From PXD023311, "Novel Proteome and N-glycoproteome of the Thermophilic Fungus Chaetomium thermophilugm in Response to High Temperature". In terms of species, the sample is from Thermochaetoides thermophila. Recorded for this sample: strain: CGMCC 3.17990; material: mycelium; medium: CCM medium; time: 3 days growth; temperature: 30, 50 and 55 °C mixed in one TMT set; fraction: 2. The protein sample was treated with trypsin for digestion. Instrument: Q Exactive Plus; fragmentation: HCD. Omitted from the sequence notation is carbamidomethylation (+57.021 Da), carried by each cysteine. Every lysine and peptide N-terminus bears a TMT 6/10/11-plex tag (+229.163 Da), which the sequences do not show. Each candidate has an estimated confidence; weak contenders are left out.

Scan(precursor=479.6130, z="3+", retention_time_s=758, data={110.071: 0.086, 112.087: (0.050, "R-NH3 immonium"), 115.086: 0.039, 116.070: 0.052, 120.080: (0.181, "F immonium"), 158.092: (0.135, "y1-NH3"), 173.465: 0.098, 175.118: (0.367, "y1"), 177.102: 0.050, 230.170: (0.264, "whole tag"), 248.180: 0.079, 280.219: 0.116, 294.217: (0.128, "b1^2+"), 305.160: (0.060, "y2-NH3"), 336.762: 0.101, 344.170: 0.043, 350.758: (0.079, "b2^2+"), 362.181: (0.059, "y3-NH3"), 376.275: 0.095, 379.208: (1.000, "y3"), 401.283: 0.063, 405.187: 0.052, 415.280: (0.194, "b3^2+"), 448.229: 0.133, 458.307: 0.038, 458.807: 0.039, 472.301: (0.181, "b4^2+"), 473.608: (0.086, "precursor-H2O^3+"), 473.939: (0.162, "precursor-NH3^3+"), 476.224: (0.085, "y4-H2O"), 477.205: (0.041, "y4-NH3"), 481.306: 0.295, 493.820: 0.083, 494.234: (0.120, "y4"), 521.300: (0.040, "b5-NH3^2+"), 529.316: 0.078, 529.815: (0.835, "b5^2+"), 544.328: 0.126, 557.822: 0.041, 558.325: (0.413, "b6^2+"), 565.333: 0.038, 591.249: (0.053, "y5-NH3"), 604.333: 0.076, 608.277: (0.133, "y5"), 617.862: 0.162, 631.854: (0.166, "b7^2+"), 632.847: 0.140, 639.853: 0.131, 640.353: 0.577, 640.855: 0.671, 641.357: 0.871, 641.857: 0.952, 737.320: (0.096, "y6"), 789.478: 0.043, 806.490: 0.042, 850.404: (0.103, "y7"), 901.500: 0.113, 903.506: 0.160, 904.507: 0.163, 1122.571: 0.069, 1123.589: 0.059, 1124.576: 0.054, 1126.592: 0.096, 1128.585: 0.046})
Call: KIENN[+0.9840]GFR
Posterior probability: 0.99
Mods: deamidation on N5 | Formula: C58[13C]8H107N15[15N]2O18 | Calculated monoisotopic mass: 1435.8189 Da | Error: -1.2 ppm | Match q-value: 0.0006 | Protein's organism: Chaetomium thermophilum